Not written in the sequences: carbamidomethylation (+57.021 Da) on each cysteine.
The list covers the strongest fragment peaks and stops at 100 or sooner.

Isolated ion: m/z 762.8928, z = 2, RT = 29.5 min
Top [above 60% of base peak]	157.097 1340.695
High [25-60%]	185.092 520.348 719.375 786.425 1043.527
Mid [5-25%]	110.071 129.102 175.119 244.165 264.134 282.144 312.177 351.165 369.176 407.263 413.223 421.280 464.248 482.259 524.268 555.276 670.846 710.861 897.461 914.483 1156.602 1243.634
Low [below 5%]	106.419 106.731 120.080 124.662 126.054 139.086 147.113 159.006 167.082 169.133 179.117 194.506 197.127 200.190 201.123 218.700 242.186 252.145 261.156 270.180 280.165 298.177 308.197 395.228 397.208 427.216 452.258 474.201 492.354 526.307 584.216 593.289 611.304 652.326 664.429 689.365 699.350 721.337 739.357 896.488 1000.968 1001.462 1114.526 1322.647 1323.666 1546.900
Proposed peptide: SPPSLEQPYLTHR - high
Mods: none | Mass error: -1.4 ppm | Share of listed intensity explained: 79% | Measured neutral mass: 1523.771 Da
Peaks accounted for: {"Imm-H": 110.071, "a2": 157.097, "b2-H2O": 167.082, "y1": 175.119, "b2": 185.092, "internal SL": 201.123, "b3-H2O": 264.134, "internal PSL-H2O": 280.165, "b3": 282.144, "internal PSL": 298.177, "y2": 312.177, "b4-H2O": 351.165, "b4": 369.176, "internal PPSL": 395.228, "y3": 413.223, "internal PSLE": 427.216, "b5-H2O": 464.248, "b5": 482.259, "internal PPSLE": 524.268, "y4": 526.307, "internal PSLEQ": 555.276, "b6-H2O": 593.289, "b6": 611.304, "internal PPSLEQ": 652.326, "y11^2": 670.846, "y5": 689.365, "y12-NH3^2": 710.861, "y12^2": 719.375, "b7": 739.357, "y6": 786.425, "y7-NH3": 897.461, "y7": 914.483, "y8": 1043.527, "y9": 1156.602, "y10": 1243.634, "y11-NH3": 1323.666, "y11": 1340.695}

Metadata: The sample derives from Homo sapiens. Experimental condition: run type: fraction series; strain: MHCC97H; material: cells; health: hepatocellular carcinoma; method: Q Exactive, data-dependent LC-MS/MS. The fragments were produced by HCD.